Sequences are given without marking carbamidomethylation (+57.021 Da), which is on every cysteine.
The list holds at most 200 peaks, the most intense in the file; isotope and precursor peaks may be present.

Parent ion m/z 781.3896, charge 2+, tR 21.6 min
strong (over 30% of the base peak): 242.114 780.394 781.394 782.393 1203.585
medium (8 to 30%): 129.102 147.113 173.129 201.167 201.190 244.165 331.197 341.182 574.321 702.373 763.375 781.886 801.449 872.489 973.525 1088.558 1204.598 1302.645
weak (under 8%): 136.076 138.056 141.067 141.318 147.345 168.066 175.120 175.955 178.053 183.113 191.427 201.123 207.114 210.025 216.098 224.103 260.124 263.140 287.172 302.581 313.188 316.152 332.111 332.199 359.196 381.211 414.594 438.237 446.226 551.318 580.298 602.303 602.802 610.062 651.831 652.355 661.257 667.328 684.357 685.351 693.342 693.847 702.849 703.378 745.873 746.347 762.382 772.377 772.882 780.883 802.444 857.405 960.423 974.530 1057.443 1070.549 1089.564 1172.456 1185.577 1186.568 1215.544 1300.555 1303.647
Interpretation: ASTVDDTAVQKDSPK
Estimated confidence: 99%
Other possibilities: none close
PTMs: none | Elemental formula: C64H108N18O27 | Theoretical neutral mass: 1560.7631 Da | Explained intensity: 60% | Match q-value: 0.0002 | Species: Tenebrio molitor | Neutral mass: 1560.765 Da
Fragment ions:
129.102: y1-18
141.067: b2-18
147.113: y1
173.129: internal-TV-28
183.113: internal-TV-18
201.123: internal-TV
242.114: b3-18
244.165: y2
260.124: b3
313.188: y3-18
316.152: internal-TVD
331.197: y3
332.111: internal-DDT
332.199: y3 13C
341.182: b4-18
359.196: b4
446.226: y4
574.321: y5
602.303: y11^2+
602.802: y11^2+ 13C
651.831: y12^2+
685.351: y6-17
693.342: y13-18^2+
693.847: y13-17^2+
702.373: y6
703.378: y6 13C
745.873: y14^2+
772.377: parent-18^2+
772.882: parent-17^2+
781.394: parent^2+
801.449: y7
872.489: y8
973.525: y9
974.530: y9 13C
1070.549: y10-18
1088.558: y10
1089.564: y10 13C
1185.577: y11-18
1203.585: y11
1204.598: y11 13C
1302.645: y12
1303.647: y12 13C

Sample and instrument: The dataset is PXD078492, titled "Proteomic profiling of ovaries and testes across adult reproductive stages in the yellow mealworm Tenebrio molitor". The material is from Tenebrio molitor. Experimental condition: material: ovary; time: 1 days post-eclosion. Enzymatic digestion was performed using trypsin. MS instrument: Q Exactive HF | fragmentation: HCD.